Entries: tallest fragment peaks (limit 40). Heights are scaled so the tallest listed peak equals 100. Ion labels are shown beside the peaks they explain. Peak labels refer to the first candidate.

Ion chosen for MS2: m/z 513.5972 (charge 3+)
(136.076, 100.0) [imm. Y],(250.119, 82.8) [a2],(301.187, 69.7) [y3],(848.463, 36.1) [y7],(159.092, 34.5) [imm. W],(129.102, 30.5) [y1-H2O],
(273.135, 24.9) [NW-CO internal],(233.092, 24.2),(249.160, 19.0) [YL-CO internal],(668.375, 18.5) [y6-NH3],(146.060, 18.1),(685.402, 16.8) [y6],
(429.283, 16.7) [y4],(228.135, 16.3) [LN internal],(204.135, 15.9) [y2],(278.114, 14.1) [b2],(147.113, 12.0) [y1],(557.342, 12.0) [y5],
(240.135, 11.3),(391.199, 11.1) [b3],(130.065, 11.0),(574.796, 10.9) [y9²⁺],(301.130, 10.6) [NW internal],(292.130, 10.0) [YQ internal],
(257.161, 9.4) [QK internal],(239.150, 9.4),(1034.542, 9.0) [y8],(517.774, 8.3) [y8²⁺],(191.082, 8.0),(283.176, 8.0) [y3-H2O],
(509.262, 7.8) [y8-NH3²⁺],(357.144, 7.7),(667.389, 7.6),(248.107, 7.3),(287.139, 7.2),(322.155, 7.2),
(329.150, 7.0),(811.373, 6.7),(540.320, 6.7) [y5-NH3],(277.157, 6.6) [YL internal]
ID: NYLNWYQQKPGK (99%)
Mods: none; Calculated monoisotopic mass: 1537.7678 Da; Mass error: +1.3 ppm; Stretches of unproven order: N1-Y2

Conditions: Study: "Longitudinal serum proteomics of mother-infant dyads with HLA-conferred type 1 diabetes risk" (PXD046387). This one is from Homo sapiens. Sample details: material: serum; clinical group: HLA-conferred type 1 diabetes risk; time: time of delivery. Protein cleavage by trypsin. Instrument: Q Exactive HF, HCD.